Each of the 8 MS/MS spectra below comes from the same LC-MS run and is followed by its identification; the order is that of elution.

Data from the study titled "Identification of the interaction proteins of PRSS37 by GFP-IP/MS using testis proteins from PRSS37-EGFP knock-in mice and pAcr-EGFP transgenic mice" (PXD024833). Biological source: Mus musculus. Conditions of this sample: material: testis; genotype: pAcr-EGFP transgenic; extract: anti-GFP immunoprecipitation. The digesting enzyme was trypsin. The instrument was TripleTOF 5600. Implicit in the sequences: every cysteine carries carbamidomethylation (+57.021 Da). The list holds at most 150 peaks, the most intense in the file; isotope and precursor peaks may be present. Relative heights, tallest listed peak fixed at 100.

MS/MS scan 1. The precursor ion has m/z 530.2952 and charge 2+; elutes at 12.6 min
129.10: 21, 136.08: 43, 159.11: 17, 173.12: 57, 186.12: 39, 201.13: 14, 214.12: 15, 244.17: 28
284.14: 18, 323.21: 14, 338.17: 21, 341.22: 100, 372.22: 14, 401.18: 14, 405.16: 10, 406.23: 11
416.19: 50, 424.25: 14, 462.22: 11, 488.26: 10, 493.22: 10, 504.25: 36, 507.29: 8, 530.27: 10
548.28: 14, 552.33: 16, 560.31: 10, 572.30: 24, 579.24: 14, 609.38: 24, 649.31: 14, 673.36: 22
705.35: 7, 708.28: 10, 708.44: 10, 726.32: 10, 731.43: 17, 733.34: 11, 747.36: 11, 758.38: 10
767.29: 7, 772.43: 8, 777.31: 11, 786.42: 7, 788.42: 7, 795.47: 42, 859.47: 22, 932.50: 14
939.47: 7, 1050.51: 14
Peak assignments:
y1-18 129.10
b2 201.13
y2 244.17
y3-18 323.21
y3 341.22
internal-SVGK 372.22
y4-64 424.25
y4 488.26
y6 673.36
y7-64 708.44
y7 772.43
y8-64 795.47
y8 859.47
Proposed peptides: {"SISVGKM[+15.9949]PPK": "99%"}
Mods: oxidation on M7 | Error: -3.4 ppm

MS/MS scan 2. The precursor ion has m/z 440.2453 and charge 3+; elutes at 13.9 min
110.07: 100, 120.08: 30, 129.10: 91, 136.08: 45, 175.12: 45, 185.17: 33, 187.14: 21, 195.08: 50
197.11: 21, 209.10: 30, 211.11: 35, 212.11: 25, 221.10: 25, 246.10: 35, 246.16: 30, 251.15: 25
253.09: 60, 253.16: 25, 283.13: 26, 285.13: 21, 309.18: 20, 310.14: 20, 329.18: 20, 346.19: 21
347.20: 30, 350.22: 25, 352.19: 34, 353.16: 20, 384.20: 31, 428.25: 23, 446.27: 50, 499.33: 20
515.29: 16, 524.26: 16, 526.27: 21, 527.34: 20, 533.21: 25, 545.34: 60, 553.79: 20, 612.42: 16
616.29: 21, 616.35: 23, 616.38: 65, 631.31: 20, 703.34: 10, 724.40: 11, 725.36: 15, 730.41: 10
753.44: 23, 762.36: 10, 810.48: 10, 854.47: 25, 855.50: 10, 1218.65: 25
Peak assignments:
immonium H 110.07
y1 175.12
a2 185.17
y3 347.20
b3 350.22
b6(2+) 352.19
y4-18 428.25
y4 446.27
y5-18 527.34
y5 545.34
y10(2+) 553.79
y6 616.38
b6 703.34
y7 753.44
y8 854.47
Proposed peptides: {"VLHDTHAVVTAR": "99%"}
Mods: none | Error: -1.0 ppm

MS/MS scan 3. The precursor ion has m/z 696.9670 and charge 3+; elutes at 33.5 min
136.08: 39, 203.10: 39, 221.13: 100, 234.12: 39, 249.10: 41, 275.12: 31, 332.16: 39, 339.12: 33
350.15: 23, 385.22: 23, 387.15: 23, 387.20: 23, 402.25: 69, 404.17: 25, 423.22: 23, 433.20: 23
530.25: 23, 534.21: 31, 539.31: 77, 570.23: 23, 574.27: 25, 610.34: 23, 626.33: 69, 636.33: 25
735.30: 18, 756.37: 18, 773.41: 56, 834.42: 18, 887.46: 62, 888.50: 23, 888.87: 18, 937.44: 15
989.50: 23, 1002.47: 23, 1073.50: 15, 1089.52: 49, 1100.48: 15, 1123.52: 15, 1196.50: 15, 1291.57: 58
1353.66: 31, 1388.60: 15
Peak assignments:
a2 221.13
b3-18 332.16
y3-17 385.22
y6(2+) 387.20
y3 402.25
y4 539.31
y5 626.33
y6-17 756.37
y6 773.41
y7 887.46
y8 1002.47
y9 1089.52
y11 1291.57
y12 1388.60
Proposed peptides: {"TFTM[+15.9949]M[+15.9949]GPSDSDNFSHNLR": "99%"}
Mods: oxidation on M4 and oxidation on M5 | Error: +5.5 ppm

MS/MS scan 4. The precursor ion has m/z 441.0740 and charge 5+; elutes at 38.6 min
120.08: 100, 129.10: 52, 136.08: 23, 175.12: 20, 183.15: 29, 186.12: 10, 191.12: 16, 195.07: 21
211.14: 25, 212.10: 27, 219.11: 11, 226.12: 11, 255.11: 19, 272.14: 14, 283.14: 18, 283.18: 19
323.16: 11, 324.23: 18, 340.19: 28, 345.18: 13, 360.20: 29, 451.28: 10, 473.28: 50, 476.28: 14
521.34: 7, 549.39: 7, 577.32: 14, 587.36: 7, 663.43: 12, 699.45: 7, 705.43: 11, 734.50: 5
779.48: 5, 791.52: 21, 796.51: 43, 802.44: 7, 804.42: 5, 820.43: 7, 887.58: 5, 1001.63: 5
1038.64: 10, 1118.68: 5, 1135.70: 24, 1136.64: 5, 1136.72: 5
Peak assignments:
immonium F 120.08
y1 175.12
a2 191.12
b2 219.11
y2-17 272.14
internal-ANP 283.14
internal-PGK 283.18
y3 360.20
y4 473.28
y6 699.45
y7-17 779.48
y7 796.51
y9 1038.64
y10-17 1118.68
y10 1135.70
Proposed peptides: {"FANPGKPILKPNKPLILANR": "90%"}
Mods: none | Error: +5.8 ppm

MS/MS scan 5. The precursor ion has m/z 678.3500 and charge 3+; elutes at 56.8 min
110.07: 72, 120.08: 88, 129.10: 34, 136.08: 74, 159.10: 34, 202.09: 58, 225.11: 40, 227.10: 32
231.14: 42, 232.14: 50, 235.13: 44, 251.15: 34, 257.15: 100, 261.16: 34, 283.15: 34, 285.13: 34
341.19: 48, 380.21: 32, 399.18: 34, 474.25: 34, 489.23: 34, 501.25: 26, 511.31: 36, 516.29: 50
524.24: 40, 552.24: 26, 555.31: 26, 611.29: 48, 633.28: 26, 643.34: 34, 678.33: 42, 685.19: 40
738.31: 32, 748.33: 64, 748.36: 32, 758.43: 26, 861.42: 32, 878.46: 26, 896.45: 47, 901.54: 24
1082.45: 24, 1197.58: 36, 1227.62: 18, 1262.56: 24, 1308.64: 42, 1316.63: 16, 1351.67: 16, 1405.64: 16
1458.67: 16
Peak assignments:
immonium H 110.07
immonium F 120.08
immonium Y 136.08
y2 232.14
b2 285.13
b3-18 380.21
internal-YLHS 501.25
b4 511.31
y4 524.24
y6 748.33
y7 861.42
b9-18 878.46
b9 896.45
y12 1308.64
y13-18 1405.64
Proposed peptides: {"HFLLVDGGGIYLHSYEGR": "90%"}
Mods: none | Error: +5.7 ppm

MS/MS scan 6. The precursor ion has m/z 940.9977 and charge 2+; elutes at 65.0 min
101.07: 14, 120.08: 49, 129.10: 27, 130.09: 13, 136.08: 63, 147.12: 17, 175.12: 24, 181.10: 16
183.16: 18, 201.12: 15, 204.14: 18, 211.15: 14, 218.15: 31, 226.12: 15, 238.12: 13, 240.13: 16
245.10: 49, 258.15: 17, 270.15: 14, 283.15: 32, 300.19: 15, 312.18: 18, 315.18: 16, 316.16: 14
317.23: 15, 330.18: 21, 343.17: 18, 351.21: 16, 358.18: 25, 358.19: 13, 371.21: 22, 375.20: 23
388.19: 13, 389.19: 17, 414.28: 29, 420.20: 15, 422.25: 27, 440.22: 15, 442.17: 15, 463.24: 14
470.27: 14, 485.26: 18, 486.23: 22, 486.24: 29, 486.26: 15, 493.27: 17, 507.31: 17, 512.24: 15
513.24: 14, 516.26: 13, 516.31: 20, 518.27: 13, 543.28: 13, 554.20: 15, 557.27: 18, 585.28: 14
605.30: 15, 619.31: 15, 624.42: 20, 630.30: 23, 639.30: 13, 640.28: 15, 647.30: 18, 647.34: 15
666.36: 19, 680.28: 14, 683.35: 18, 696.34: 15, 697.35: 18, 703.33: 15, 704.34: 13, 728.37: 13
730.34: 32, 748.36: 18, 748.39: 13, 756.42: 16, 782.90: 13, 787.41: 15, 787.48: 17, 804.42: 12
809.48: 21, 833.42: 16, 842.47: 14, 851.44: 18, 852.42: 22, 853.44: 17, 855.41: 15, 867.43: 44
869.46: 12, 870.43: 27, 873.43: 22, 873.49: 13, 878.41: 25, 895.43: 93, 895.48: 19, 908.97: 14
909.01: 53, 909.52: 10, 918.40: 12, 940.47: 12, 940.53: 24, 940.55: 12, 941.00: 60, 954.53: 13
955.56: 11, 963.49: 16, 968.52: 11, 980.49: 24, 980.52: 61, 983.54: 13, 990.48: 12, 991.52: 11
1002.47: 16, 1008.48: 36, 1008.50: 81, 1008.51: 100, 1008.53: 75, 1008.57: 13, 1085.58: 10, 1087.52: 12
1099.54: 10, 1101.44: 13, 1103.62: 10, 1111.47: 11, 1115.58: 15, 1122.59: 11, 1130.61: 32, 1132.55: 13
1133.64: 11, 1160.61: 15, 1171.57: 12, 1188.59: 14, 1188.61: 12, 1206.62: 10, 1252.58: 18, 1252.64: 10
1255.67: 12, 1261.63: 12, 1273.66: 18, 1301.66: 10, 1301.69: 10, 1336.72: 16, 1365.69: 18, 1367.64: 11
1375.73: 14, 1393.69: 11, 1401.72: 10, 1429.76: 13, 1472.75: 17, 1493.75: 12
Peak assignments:
immonium F 120.08
y1-18 129.10
y1 147.12
y2-17 201.12
y2 218.15
y3-17 300.19
internal-LPM[+15.9949] 358.18
b3 371.21
internal-M[+15.9949]LQ 389.19
y5 516.31
b4 518.27
b5-17 630.30
b5 647.30
b11(2+) 683.35
b6-18 730.34
b6 748.36
b13(2+) 782.90
y14-18(2+) 804.42
a7 867.43
y8 873.49
b7-17 878.41
b7 895.43
prec-64(2+) 909.01
prec(2+) 941.00
a8 980.52
b8 1008.51
y10 1133.64
b10 1252.58
b11-64 1301.69
b11 1365.69
b12 1493.75
Proposed peptides: {"RVDFETFLPM[+15.9949]LQAVAK": "99%"}
Mods: oxidation on M10 | Error: -3.1 ppm

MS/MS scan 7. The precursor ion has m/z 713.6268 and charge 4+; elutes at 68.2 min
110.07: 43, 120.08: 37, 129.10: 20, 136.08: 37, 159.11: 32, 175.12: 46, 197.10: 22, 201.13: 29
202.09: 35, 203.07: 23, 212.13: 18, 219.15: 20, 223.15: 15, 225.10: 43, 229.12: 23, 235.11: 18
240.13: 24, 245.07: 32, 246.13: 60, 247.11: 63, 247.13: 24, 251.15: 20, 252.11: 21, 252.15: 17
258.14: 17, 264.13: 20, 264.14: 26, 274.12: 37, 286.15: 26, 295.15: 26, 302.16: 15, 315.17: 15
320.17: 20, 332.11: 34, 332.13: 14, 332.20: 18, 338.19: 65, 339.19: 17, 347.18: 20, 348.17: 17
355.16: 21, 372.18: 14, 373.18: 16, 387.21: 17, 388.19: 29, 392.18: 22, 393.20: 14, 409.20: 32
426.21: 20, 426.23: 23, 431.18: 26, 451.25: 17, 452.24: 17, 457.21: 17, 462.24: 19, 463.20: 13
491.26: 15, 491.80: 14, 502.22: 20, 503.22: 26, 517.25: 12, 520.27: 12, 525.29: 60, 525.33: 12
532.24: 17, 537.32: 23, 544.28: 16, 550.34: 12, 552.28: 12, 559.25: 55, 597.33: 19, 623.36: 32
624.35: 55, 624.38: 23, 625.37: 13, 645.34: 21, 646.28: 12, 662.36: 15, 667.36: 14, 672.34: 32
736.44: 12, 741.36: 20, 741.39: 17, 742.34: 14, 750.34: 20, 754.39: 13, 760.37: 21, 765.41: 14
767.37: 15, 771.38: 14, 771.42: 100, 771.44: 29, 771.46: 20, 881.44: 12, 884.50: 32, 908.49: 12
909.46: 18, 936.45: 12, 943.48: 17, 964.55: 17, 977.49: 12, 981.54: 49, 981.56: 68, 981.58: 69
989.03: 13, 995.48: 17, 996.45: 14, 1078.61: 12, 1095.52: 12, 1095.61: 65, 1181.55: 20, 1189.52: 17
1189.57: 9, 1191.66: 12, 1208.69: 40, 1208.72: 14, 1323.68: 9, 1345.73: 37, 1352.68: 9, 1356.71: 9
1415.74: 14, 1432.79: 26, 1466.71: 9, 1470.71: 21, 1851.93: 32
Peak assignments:
immonium H 110.07
immonium F 120.08
immonium Y 136.08
y1 175.12
internal-GIS-18 240.13
internal-GIS 258.14
a2 264.14
b2-18 274.12
y2-17 295.15
b3-18 387.21
b3-17 388.19
internal-YLD 392.18
y3-17 409.20
y3 426.23
b4-18 502.22
b4-17 503.22
y4 525.29
b5-18 559.25
y5 624.35
b6-18 672.34
y6-17 754.39
y6 771.42
y7 884.50
y24(3+) 908.49
y8-17 964.55
y8 981.56
y9 1095.61
b11-18 1189.52
y10-17 1191.66
y10 1208.69
y11 1345.73
y12-17 1415.74
y12 1432.79
Proposed peptides: {"QYLDGISVSDEVLSHLNPLFVVNHR": "90%"}
Mods: none | Error: +4.1 ppm

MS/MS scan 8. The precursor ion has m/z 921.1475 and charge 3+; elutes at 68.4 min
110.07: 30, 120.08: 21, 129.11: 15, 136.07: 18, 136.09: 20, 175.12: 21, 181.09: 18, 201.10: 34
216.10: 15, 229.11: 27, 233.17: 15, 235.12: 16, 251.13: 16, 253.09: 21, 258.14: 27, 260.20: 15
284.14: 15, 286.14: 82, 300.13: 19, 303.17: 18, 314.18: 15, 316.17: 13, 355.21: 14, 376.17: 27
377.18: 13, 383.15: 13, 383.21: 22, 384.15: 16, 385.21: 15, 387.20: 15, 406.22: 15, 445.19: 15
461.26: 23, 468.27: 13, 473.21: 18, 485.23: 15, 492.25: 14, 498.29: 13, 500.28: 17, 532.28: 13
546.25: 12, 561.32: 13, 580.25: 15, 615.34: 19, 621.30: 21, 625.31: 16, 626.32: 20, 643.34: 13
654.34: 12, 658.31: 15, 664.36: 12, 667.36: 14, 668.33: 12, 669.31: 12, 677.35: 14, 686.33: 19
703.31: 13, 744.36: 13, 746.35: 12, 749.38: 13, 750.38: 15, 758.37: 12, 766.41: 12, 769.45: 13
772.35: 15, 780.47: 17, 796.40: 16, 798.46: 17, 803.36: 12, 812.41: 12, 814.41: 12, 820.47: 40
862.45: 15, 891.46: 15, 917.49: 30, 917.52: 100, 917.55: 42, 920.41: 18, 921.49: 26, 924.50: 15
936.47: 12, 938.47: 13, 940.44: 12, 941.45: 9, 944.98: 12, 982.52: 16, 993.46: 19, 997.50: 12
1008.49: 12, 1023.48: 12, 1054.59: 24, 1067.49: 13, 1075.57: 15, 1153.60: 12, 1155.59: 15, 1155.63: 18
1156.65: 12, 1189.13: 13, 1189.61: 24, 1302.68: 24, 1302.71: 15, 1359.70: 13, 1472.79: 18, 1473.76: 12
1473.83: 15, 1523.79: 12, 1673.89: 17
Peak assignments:
immonium H 110.07
immonium F 120.08
y1 175.12
a3 258.14
b3 286.14
y3 303.17
internal-PMF 376.17
b4 385.21
y5-17 500.28
y12-17(2+) 643.34
y8 820.47
y9 917.52
y18-17(2+) 936.47
y18(2+) 944.98
y10 1054.59
y11 1155.63
y22(2+) 1189.13
y12 1302.71
y14 1472.79
y16 1673.89
Proposed peptides: {"DGLVPMFINTNSGLFTHPGVFTLGAR": "90%"}
Mods: none | Error: +5.4 ppm